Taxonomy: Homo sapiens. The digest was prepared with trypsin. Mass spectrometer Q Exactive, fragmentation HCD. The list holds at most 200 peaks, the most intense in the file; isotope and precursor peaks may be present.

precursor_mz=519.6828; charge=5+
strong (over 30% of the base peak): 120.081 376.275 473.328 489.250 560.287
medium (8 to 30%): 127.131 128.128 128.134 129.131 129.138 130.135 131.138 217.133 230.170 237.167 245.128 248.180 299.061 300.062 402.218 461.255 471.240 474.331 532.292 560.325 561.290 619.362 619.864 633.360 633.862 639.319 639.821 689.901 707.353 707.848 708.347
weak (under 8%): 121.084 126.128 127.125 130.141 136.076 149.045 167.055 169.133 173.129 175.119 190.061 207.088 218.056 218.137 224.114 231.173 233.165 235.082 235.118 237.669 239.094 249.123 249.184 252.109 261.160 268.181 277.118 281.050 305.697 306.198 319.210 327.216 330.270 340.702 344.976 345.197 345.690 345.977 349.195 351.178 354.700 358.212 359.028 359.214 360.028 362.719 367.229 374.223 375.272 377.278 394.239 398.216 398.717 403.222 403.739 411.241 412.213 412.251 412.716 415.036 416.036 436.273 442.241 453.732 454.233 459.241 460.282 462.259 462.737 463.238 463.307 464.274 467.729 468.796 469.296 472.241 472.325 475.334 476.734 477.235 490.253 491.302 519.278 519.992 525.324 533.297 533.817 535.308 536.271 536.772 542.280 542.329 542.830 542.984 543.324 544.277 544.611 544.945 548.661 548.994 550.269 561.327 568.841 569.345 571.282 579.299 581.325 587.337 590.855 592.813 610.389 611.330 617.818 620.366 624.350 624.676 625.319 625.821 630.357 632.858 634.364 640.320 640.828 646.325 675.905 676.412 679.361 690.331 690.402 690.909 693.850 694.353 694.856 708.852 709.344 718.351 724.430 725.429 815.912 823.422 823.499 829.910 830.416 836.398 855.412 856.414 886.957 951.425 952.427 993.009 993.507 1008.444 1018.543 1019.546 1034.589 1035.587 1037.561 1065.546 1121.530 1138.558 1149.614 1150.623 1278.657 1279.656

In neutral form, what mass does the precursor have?
2593.378 Da, the result of (m/z minus 1.00728) times 5.

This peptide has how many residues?
It contains 19 residues.

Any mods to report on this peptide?
Yes, the following: a TMT 6/10/11-plex tag on the N-terminus and a TMT 6/10/11-plex tag on K19.

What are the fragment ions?
ion	m/z
y2	473.328
imm F	120.081
y1	376.275
b4	560.287
b3	489.250
tag ion	230.170
y2 13C	474.331
y2^2+	237.167
a4	532.292
tag reporter	130.135
tag reporter	127.131
b10^2+	639.319
tag reporter	129.131
tag reporter	128.128
a3	461.255
tag reporter	131.138
int PF-CO	217.133
b10^2+ 13C	639.821
b4 13C	561.290
b3-H2O	471.240
b5	707.353
int PF	245.128
tag reporter	129.138
tag reporter	128.134
b2	402.218
y1 13C	377.278
b1	345.197
b3 13C	490.253
tag reporter	130.141
b7	951.425
tag reporter	126.128
tag reporter	127.125
y7^2+	542.329
y3^2+	305.697
a5	679.361
y4	724.430
a4 13C	533.297
b10^2+ 13C2	640.320
y3	610.389
imm F 13C	121.084
int NH-CO	224.114
int NH	252.109
y6^2+	468.796
int FI-CO	233.165
y2^2+ 13C	237.669
y7^2+ 13C	542.830
int PFI	358.212
int GLR	327.216
b4-H2O	542.280
int GLRH	464.274
b7 13C	952.427
y6^2+ 13C	469.296
int FE-CO	249.123
b13^2+	829.910
y2 13C2	475.334
b6	836.398
b13^2+ 13C	830.416
int HP	235.118
y12^3+	548.661
y5	823.499
int DGLR	442.241
y5-NH3^2+	403.739
a3 13C	462.259
int FI	261.160
y4^2+	362.719
tag ion 13C	231.173
y5^2+	412.251
b3-H2O 13C	472.241
y3^2+ 13C	306.198
b16^2+ 13C	993.507
y4 13C	725.429
y8^3+	394.239
b8	1008.444
int VNH	351.178
y12^3+ 13C	548.994
b16^2+	993.009
b2 13C	403.222
int FE	277.118
y8^2+	590.855
b9	1121.530
y6-NH3^2+	460.282
y7-NH3^2+	533.817
int PF-CO 13C	218.137
a2	374.223

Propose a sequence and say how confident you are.
* [TMT6plex]-DGSAFEDGLRHPFIVNHPK[TMT6plex] - firm, 99%

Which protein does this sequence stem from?
Double-stranded RNA-specific adenosine deaminase (ADAR, P55265), residues 1087 to 1105.

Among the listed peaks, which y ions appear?
y1, y2, y3, y4, y5, y6, y7, y8 and y12.